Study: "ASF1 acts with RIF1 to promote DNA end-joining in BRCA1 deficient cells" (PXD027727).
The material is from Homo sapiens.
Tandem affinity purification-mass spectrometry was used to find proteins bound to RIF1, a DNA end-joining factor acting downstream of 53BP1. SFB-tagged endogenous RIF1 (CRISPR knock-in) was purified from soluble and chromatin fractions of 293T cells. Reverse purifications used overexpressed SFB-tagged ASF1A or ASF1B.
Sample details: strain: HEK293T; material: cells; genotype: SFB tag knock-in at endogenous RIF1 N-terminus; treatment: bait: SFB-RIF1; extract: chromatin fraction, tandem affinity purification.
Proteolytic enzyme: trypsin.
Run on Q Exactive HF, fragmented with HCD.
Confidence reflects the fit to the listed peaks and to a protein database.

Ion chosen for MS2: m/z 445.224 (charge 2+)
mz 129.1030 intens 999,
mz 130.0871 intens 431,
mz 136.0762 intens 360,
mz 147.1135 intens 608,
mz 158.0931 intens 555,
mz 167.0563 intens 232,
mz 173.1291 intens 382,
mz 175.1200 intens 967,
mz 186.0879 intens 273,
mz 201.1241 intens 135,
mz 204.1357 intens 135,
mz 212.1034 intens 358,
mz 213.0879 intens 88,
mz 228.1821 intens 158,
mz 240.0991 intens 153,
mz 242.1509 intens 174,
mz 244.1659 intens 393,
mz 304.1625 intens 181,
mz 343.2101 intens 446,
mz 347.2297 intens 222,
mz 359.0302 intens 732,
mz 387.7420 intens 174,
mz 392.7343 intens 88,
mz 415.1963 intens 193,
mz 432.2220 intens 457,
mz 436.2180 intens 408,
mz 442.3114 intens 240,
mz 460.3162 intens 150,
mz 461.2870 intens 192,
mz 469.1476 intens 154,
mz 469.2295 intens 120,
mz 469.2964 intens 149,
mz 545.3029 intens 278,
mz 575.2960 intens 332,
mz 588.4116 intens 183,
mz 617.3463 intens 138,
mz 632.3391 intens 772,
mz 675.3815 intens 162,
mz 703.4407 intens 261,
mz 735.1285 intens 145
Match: QESLQER - 0.99
Explained intensity: 31%; Cleavages seen: 5 of 6; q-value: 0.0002; From protein: Lipid droplet-regulating VLDL assembly factor AUP1 (AUP1, Q9Y679); Residues: 383-389; Taxon: Homo sapiens; Neutral mass: 888.433 Da
Explained peaks: y1 175.1200 | y5 632.3391 | y1-NH3 158.0931 | y3 432.2220 | precursor-H2O++ 436.2180 | y4 545.3029 | y3-NH3 415.1963 | y2 304.1625 | b2-H2O 240.0991
Apparently also in the isolation window: NADKLTVK (2+, m/z 444.76): y1 147.1135 | b2 186.0879 | y3 347.2297 | y4 460.3162 | y5 588.4116 | y6 703.4407